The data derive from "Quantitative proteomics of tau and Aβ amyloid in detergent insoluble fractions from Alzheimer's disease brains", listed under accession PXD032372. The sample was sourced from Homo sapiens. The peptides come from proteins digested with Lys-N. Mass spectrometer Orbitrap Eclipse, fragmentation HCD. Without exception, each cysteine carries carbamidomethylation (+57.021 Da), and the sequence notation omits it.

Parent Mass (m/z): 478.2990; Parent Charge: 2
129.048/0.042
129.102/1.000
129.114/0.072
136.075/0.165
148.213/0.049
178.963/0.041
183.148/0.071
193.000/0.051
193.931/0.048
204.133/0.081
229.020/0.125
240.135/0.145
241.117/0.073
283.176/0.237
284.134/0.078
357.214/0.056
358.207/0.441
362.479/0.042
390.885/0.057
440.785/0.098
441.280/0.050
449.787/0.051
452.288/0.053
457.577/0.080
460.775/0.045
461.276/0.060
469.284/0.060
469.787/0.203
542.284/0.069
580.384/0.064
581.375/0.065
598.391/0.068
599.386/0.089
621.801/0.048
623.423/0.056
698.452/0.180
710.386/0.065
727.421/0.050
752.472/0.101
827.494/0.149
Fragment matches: y2 +KG = 204.133, y4 +PG = 358.207, y6 +KL = 599.386, y7 +V = 698.452, y8 +E = 827.494, b3 +KEV = 357.214, b5 +KL = 598.391, b7 +PG = 752.472, b8(2+) +K = 440.785, b2-H2O = 240.135, b2-NH3 = 241.117, b5-H2O = 580.384, b5-NH3 = 581.375, precursor-NH3(2+) = 469.787, internal PGK = 283.176
Call: KEVKLPGKG 0.99
Chemical formula: C43H78N12O12 | Calculated monoisotopic mass: 954.5862 Da | Mass error: -2.9 ppm | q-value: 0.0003 | Species: Homo sapiens | Stretches of unproven order: K4-L5, P6-G7